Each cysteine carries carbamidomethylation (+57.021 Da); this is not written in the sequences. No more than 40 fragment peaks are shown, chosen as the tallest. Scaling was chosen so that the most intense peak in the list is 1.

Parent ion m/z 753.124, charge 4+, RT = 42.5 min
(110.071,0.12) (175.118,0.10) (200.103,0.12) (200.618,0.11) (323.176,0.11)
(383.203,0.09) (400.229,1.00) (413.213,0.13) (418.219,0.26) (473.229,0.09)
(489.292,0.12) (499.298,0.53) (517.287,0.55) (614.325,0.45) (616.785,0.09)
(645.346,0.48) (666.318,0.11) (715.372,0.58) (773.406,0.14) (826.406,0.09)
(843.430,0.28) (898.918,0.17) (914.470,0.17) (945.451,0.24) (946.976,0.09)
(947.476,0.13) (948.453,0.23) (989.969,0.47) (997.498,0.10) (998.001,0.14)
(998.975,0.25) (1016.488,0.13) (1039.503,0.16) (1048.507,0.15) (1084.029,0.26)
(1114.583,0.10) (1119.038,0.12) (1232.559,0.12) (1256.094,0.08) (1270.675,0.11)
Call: RGGFVQQGDATDVAAEHGVTVAQTDVPGAR
Probability correct: 0.99
PTMs: none
Elemental formula: C126H201N41O45
Monoisotopic mass: 3008.4700 Da
Share of listed intensity explained: 100%
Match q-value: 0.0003
Annotated peaks: imm H = 110.07 | y1 = 175.12 | int. AQ = 200.10 | y4++ = 200.62 | b6++ = 323.18 | y4-NH3 = 383.20 | y4 = 400.23 | y8-H2O++ = 413.21 | b4 = 418.22 | b9++ = 473.23 | a5 = 489.29 | y5 = 499.30 | b5 = 517.29 | y6 = 614.33 | b12++ = 616.79 | b6 = 645.35 | b13++ = 666.32 | y7 = 715.37 | b7 = 773.41 | y8-NH3 = 826.41 | y8 = 843.43 | b18++ = 898.92 | y9 = 914.47 | b9 = 945.45 | y19++ = 946.98 | y19++ iso1 = 947.48 | b19++ = 948.45 | b20-H2O++ = 989.97 | y20++ = 997.50 | y20++ iso1 = 998.00 | b20++ = 998.98 | b10 = 1016.49 | b21-H2O++ = 1039.50 | b21++ = 1048.51 | b22++ = 1084.03 | y11 = 1114.58 | y23++ = 1119.04 | b12 = 1232.56 | b25++ = 1256.09 | y13 = 1270.68

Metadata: Experimental condition: organism: Brassica napus; material: rapeseed protein isolate; extract: alkaline extraction, acid precipitation, soluble at pH 7.2, ultrafiltration 3 kDa. The proteins underwent trypsin digestion. MS/MS on Orbitrap Exploris 480, fragmentation by HCD.